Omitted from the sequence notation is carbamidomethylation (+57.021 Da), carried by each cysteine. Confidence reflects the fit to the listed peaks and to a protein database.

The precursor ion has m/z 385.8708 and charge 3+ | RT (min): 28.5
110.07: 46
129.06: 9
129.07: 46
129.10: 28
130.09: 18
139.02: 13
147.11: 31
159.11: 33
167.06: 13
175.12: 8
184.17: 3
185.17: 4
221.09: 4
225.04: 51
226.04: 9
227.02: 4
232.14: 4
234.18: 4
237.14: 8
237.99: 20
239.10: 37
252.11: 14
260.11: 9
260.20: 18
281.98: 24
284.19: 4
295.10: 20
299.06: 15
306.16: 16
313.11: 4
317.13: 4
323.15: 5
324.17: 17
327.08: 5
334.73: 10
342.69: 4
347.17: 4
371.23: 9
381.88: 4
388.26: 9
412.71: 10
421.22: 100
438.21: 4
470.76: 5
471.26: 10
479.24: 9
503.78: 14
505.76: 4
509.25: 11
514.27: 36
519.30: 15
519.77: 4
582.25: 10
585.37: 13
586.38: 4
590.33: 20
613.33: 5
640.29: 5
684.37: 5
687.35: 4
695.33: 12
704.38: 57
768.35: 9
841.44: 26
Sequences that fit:
1) GASVHNAMQLK [0.99]
Modified residues: none | Share of listed intensity explained: 58% | Protein's organism: Homo sapiens | Neutral mass: 1154.591 Da | Order not fixed by the main ion series: G1-A2
Annotated peaks: y1 at 147.11, y2 at 260.20, y3 at 388.26, y4 at 519.30, y5 at 590.33, y6 at 704.38, y7 at 841.44, y7(2+) at 421.22, y8(2+) at 470.76, y9(2+) at 514.27, b2 at 129.07, b8 at 768.35, y1-18 at 129.10, y1-17 at 130.09, y3-17 at 371.23, y6-17 at 687.35, y7-17(2+) at 412.71, y9-17(2+) at 505.76, int(VH) at 237.14, int(HN) at 252.11, int(MQ) at 260.11, int(SVH-18) at 306.16, int(NAM) at 317.13, int(HNA) at 323.15, int(SVH) at 324.17, int(SVHN) at 438.21, imm(H) at 110.07

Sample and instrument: The specimen is from Homo sapiens. The method of fragmentation was HCD.